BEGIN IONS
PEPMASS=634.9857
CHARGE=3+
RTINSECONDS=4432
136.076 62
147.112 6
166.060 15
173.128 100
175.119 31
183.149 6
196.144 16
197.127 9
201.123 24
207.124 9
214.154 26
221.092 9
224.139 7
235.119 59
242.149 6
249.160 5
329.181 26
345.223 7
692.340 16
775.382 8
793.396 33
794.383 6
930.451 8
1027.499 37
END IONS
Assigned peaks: 136.08 imm Y, 173.13 a2, 175.12 y1, 201.12 b2, 207.12 int PH-CO, 214.15 int IQ-CO, 221.09 int YG, 235.12 int PH, 242.15 int IQ, 329.18 b3, 345.22 y3, 692.34 y6, 775.38 y7-H2O, 793.40 y7, 930.45 y8, 1027.50 y9
Top hit: SIQLYGVDPHTMSEAVR
Posterior probability: 0.99
Also possible: nothing close
Theoretical neutral mass: 1901.9305 Da; Precursor mass error: +2.5 ppm; Intensity explained: 87%; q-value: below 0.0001; Neutral mass: 1901.935 Da

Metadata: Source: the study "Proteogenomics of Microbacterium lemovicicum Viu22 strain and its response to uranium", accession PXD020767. The material is from Microbacterium sp. LEw-1055. Sample conditions: strain: Viu22. Peptides were produced with trypsin as the protease. The instrument was Q Exactive HF.